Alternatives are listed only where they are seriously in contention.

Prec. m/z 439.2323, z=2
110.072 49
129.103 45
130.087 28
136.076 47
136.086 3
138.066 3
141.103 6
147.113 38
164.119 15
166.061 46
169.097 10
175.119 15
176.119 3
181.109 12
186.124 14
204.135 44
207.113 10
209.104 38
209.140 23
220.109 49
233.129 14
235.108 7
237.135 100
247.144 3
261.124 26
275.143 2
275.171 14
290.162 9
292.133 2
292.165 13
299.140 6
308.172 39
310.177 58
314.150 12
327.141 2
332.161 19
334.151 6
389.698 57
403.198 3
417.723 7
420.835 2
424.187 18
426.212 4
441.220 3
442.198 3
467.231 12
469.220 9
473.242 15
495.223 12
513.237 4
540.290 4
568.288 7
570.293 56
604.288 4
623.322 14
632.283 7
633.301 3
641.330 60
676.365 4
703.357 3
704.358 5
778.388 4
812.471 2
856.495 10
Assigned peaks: 147.11 y1 +K; 310.18 y2 +Y; 473.24 y3 +Y; 570.29 y4 +P; 641.33 y5 +A; 778.39 y6 +H; 389.70 y6++; 237.14 b2 +VH; 308.17 b3 +A; 568.29 b5 +PY; 129.10 y1-H2O; 130.09 y1-NH3; 292.17 y2-H2O; 290.16 b3-H2O; 209.14 a2; 540.29 a5; 141.10 internal AP-CO; 169.10 internal AP; 181.11 internal HA-CO; 209.10 internal HA; 233.13 internal PY-CO; 261.12 internal PY; 332.16 internal APY; 424.19 internal PYY; 469.22 internal HAPY; 495.22 internal APYY; 110.07 immonium H; 136.08 immonium Y
Possible identities:
  VHAPYYK [0.99]
Mods: none
Elemental formula: C43H60N10O10
Mass error: +0.8 ppm
Matched intensity: 70%
From protein: TRPM8 channel-associated factor 1 (TCAF1, Q9Y4C2)
Residues: 635-641
Taxon: Homo sapiens

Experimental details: The sample analysed here came from Homo sapiens. MS2 fragmentation method: HCD.